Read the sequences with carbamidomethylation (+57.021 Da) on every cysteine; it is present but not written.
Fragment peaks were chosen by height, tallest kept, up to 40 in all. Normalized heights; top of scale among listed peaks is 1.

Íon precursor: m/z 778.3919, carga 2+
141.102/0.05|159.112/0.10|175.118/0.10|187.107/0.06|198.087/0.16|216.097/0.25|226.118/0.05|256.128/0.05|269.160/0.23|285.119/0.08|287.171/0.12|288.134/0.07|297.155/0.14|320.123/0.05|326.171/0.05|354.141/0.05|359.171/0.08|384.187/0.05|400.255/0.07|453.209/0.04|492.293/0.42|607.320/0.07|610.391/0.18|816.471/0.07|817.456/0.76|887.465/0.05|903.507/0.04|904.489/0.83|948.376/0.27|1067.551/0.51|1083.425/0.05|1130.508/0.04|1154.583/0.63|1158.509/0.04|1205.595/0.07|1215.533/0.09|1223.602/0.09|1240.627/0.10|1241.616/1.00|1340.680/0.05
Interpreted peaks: 159.112 [int. SV-CO], 175.118 [y1], 187.107 [int. SV], 198.087 [b3-H2O], 216.097 [b3], 297.155 [b4-H2O], 326.171 [int. PIN(deam)], 384.187 [b5-H2O], 492.293 [y4], 607.320 [y5], 817.456 [y7], 887.465 [y8-NH3], 904.489 [y8], 1067.551 [y9], 1154.583 [y10], 1223.602 [y11-H2O], 1241.616 [y11], 1340.680 [y12]
Proposed sequence: AGSVSSYSPIN(deam)AFVR - confident, 99%
Formula: C69H106N18O23 | Monoisotopic mass: 1554.7678 Da | Precursor error: +0.9 ppm | Bonds covered: 9 of 14 | Order taken from the database: A1-S3, P9-I10, A12-V14

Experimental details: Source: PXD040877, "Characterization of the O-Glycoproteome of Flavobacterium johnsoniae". Sample: Flavobacterium johnsoniae UW101. Recorded for this sample: strain: UW101; extract: SDS-PAGE gel bands, trypsin digest. The protease used was trypsin. The peptides were measured on Orbitrap Fusion Lumos.